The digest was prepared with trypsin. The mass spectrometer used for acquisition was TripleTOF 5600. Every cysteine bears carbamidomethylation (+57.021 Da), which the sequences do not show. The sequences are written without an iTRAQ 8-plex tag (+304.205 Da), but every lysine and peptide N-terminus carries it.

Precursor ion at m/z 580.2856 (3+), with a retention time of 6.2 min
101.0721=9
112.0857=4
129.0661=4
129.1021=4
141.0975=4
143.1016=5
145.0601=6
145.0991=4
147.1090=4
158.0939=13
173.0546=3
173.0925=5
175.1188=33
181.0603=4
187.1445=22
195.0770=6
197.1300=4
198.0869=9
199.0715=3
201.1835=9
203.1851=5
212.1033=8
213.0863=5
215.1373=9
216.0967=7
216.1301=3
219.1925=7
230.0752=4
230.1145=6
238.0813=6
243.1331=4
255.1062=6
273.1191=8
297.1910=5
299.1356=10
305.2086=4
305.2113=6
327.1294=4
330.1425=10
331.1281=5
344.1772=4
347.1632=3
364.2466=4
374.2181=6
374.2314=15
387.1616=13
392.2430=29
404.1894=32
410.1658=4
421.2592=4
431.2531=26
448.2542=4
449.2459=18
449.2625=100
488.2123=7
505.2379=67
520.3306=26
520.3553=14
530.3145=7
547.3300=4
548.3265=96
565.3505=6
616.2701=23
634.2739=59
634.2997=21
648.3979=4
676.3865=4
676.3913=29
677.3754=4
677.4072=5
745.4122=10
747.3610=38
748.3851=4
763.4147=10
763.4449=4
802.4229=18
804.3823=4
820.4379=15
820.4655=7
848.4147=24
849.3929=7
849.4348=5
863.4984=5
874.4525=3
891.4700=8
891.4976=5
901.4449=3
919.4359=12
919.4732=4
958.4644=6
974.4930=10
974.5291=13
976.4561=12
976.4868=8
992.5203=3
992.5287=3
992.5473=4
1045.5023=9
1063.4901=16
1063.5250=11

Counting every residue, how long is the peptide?
It has 15 residues.

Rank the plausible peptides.
SGVQSGATLETGGDR (0.99)

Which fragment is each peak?
y1 at 175.1188, y3 at 347.1632, y4 at 404.1894, y5 at 505.2379, y6 at 634.2739, y7 at 747.3610, y8 at 848.4147, y9 at 919.4359, y10 at 976.4561, y11 at 1063.4901, b1 at 392.2430, b2 at 449.2625, b3 at 548.3265, b4 at 676.3913, b5 at 763.4147, b6 at 820.4379, b7 at 891.4700, b8 at 992.5287, y1-NH3 at 158.0939, y2-NH3 at 273.1191, y3-NH3 at 330.1425, y4-NH3 at 387.1616, y5-NH3 at 488.2123, y6-H2O at 616.2701, y9-H2O at 901.4449, y10-H2O at 958.4644, y11-H2O at 1045.5023, b2-H2O at 431.2531, b3-H2O at 530.3145, b5-H2O at 745.4122, b6-H2O at 802.4229, b7-NH3 at 874.4525, b8-H2O at 974.5291, a1 at 364.2466, a3 at 520.3306, internal GA at 129.0661, internal SG at 145.0601, internal GD at 173.0546, internal AT at 173.0925, internal TL-CO at 187.1445, internal QS-H2O at 198.0869, internal TL at 215.1373, internal QS at 216.0967, internal GGD at 230.0752, internal LE at 243.1331, internal TLE at 344.1772, Imm-R-NH3 at 112.0857, tag ion at 305.2113

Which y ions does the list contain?
y1, y3, y4, y5, y6, y7, y8, y9, y10 and y11.